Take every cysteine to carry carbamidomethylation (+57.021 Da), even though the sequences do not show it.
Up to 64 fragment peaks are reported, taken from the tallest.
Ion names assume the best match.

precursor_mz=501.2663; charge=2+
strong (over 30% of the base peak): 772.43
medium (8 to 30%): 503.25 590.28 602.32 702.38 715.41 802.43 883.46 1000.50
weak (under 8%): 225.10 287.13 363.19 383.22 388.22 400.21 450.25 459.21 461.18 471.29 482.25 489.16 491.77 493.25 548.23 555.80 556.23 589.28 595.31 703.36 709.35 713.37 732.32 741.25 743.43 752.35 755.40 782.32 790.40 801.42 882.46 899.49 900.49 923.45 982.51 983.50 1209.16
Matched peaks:
388.22	y(3)
503.25	y(4)
602.32	y(5)
715.41	y(6)
772.43	y(7)
900.49	y(8)
287.13	b(3)
400.21	b(4)
755.40	y(7)-NH3
882.46	y(8)-H2O
883.46	y(8)-NH3
482.25	b(5)-NH3
Leading candidate: TQGLVDNVR
How sure: very high
PTMs: none | Precursor mass error: -12.1 ppm | Bonds covered: 6 of 8 | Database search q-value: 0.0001 | Measured neutral mass: 1000.518 Da

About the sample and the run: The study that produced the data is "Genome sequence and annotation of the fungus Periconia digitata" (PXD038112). Sample organism: Periconia digitata. Recorded for this sample: strain: Y3 (CNCM I-4278); material: mycelium. The protease here was trypsin. The instrument was timsTOF Pro.